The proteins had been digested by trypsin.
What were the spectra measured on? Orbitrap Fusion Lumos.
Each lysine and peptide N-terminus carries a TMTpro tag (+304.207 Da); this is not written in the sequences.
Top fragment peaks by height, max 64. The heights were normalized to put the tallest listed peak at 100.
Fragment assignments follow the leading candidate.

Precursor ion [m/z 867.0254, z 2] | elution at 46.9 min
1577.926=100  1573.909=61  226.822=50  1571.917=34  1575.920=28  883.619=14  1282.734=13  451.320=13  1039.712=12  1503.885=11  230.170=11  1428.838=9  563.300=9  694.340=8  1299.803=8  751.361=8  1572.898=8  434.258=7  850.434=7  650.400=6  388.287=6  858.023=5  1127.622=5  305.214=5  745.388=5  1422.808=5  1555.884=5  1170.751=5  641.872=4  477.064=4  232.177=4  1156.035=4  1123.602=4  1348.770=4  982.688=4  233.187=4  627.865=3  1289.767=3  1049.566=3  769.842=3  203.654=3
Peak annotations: 451.32 is y1 | 883.62 is y2 | 982.69 is y3 | 1039.71 is y4 | 1170.75 is y5 | 1299.80 is y6 | 650.40 is y6++ | 434.26 is b1 | 563.30 is b2 | 694.34 is b3 | 751.36 is b4 | 850.43 is b5 | 1282.73 is b6 | 641.87 is b6++ | 858.02 is p-H2O++ | 305.21 is intact tag
ID: EEMGVKK - 99%
PTMs: only the fixed ones; Elemental formula: C58[13C]21H136N12[15N]6O21S; Explained intensity: 25%; Bond coverage: 6 of 6; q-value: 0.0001